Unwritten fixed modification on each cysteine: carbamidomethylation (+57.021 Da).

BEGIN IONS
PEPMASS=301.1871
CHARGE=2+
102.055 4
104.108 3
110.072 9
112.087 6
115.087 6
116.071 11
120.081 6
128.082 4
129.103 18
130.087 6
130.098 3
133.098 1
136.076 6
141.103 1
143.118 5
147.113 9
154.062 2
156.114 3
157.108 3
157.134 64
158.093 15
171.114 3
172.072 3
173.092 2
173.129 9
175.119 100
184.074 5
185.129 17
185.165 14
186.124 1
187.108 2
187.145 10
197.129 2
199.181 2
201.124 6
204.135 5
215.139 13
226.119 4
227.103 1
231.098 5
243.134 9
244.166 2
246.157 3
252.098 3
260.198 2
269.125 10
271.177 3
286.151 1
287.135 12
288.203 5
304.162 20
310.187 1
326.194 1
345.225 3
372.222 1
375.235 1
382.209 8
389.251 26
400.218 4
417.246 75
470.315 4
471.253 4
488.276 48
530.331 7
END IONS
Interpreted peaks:
147.113  y1 +K
417.246  y5
530.331  y6 +L
185.129  b2 +AL
129.103  y1-18
130.087  y1-17
201.124  y2-17
271.177  y3-18
400.218  y5-17
157.134  a2
Peptide matches:
1) ALGAAAK (prob. 70%)

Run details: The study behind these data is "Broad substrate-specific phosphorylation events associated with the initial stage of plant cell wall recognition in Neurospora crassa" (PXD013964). The specimen is from Neurospora crassa. The sample: strain: FGSC 2489; genotype: wild type; medium: Vogel's salts, pre-grown on 2% sucrose; treatment: D-galacturonic acid + L-rhamnose; dose: 1 mM each; time: 2 minute. Proteins were proteolysed with trypsin. The spectra were recorded on Q Exactive.